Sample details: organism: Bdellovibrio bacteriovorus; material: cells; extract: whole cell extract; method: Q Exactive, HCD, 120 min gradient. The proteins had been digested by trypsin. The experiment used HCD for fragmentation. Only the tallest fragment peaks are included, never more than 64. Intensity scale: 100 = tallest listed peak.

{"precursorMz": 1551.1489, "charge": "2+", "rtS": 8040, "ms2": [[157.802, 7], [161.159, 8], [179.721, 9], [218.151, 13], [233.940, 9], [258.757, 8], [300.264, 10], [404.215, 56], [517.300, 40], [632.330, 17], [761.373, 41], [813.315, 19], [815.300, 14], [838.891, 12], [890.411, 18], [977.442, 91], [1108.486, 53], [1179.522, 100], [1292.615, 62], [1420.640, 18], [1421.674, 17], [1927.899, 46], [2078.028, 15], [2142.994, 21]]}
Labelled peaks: 218.151: y2, 404.215: y4, 517.300: y5, 632.330: y6, 761.373: y7, 890.411: y8, 977.442: y9, 1108.486: y10, 1179.522: y11, 1292.615: y12, 1420.640: y13, 813.315: b7
Suggested sequence: DDTGYNFM[+15.9949]SQETFEQIAMSEEDLGEAK - fairly high, 90%
Modified residues: oxidation on M8 | Elemental formula: C130H193N31O53S2 | Theoretical neutral mass: 3100.2801 Da | Mass error: +1.0 ppm | Intensity explained: 75% | Bonds covered: 12 of 26 | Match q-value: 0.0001 | From protein: Elongation factor P (efp, Q6MKB4) | Protein's organism: Bdellovibrio bacteriovorus | Precursor neutral mass: 3100.283 Da | Residues the ladder does not order: D1-F7, M8-E14, G24-E25, A26-K27